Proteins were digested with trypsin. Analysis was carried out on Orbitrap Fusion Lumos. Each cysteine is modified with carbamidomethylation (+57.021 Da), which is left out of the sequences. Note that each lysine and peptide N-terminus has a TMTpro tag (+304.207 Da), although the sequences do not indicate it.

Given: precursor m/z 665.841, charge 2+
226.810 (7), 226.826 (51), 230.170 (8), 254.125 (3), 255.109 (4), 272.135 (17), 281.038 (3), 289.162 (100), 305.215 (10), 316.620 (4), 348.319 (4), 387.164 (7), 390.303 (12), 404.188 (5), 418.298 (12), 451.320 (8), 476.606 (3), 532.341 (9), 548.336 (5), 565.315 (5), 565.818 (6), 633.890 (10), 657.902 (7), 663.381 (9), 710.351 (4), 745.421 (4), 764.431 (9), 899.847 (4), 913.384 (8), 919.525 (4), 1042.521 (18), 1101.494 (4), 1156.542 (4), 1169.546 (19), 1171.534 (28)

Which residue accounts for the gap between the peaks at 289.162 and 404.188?
Delta = 115.026; match: aspartate (D) (residue mass 115.027).

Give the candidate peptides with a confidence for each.
INMTYDNR, 99%

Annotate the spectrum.
ion	m/z
y2	289.16
b6	1042.52
y2-NH3	272.14
b1	418.30
a1	390.30
whole tag	305.22
b2	532.34
b4	764.43
b3	663.38
y7	913.38
y3-NH3	387.16
y3	404.19

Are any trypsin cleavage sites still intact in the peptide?
None were missed.

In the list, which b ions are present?
b1, b2, b3, b4 and b6.

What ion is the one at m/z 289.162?
The identity of the m/z 289.162 peak is y2: the last 2 residues (NR), charge 1+.